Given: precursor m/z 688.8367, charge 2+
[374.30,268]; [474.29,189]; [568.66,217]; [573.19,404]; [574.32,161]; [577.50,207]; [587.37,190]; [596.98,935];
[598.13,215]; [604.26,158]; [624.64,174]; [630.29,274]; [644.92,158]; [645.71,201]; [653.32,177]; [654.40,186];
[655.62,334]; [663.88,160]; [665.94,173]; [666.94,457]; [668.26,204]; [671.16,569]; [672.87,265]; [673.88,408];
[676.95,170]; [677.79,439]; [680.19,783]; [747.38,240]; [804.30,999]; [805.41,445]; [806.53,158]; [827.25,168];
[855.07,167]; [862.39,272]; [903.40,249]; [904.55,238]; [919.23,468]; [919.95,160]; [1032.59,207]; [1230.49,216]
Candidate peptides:
#1 ALC[+57.0215]EVGC[+57.0215]NVNIK (prob. 0.99)
From protein: Death-associated protein kinase 1 (Dapk1, Q80YE7); Protein's organism: Mus musculus; Precursor neutral mass: 1375.659 Da; Order not shown by the fragments: N8-V9, N10-I11
Interpreted peaks: y3 374.30, b4 474.29, b5 573.19, b5 M+1 574.32, y5 587.37, y10++ 596.98, b6 630.29, y11++ 653.32, precursor-H2O++ 680.19, y6 747.38, y7 804.30, y7 M+1 805.41, y8 903.40, y9 1032.59, b11 1230.49

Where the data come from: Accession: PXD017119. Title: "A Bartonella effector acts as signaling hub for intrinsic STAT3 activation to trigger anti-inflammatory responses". The material is from Mus musculus. Sample details: strain: JAWS II; extract: TiO2 phosphopeptide enrichment. Instrument of acquisition: LTQ Orbitrap Elite. Fragment m/z values are accurate only to about 0.5.